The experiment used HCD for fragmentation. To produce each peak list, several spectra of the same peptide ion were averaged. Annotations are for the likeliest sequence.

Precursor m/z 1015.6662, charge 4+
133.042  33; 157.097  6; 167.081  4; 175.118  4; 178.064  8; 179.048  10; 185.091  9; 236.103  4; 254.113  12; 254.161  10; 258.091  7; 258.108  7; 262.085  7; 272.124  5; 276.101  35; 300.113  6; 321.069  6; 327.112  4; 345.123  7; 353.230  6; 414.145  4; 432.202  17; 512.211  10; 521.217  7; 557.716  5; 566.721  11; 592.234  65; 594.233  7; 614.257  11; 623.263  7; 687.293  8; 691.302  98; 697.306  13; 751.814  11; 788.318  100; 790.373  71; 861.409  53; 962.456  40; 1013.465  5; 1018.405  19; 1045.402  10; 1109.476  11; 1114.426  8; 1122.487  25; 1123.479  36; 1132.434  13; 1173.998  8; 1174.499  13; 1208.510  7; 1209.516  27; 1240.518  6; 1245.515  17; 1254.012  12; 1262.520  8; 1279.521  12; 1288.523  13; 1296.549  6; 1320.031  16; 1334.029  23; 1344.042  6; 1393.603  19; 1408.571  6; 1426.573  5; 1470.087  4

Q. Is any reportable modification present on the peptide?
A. Yes, the following: carbamidomethylation on C4, carbamidomethylation on C5, carbamidomethylation on C8, carbamidomethylation on C14, carbamidomethylation on C15, carbamidomethylation on C20, carbamidomethylation on C21, carbamidomethylation on C25, carbamidomethylation on C30 and carbamidomethylation on C33.

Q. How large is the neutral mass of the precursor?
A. The value is 4058.636 Da, the product of (m/z − 1.00728) and 4.

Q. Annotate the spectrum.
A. {"179.05": "y1", "276.10": "y2", "432.20": "y3", "592.23": "y4", "691.30": "y5", "790.37": "y6", "861.41": "y7", "962.46": "y8", "1122.49": "y9", "1209.52": "y10", "1296.55": "y11", "1393.60": "y12", "697.31": "y12++", "1279.52": "y21++", "1344.04": "y22++", "254.16": "b2", "353.23": "b3", "788.32": "b6", "1045.40": "b8", "1132.43": "b9", "566.72": "b9++", "1245.52": "b10", "623.26": "b10++", "687.29": "b11++", "751.81": "b12++", "1018.41": "b16++", "1123.48": "b18++", "1174.00": "b19++", "1254.01": "b20++", "1334.03": "b21++", "258.09": "y2-H2O", "1114.43": "b9-H2O", "557.72": "b9-H2O++", "614.26": "b10-H2O++", "157.10": "PS-CO internal", "167.08": "PS-H2O internal", "185.09": "PS internal", "254.11": "PSS-H2O internal", "258.11": "QE internal", "262.09": "TC[Carbamidomethyl] internal", "272.12": "PSS internal", "321.07": "C[Carbamidomethyl]C[Carbamidomethyl] internal", "327.11": "PC[Carbamidomethyl]S-H2O internal", "345.12": "PC[Carbamidomethyl]S internal", "133.04": "immonium C(cam)", "1174.50": "b19++ iso1"}

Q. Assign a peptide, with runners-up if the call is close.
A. RPVC[Carbamidomethyl]C[Carbamidomethyl]DPC[Carbamidomethyl]SLQEGC[Carbamidomethyl]C[Carbamidomethyl]RPITC[Carbamidomethyl]C[Carbamidomethyl]PSSC[Carbamidomethyl]TAVVC[Carbamidomethyl]RPC[Carbamidomethyl] (confidence 0.99)

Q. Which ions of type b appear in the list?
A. b2, b3, b6, b8, b9, b10, b11, b12, b16, b18, b19, b20 and b21.

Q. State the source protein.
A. Keratin-associated protein 2-1 (KRTAP2-1, Q9BYU5), residues 60 to 92 (other genes whose proteins hold it: 3).

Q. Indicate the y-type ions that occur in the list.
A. y1, y2, y3, y4, y5, y6, y7, y8, y9, y10, y11, y12, y21 and y22.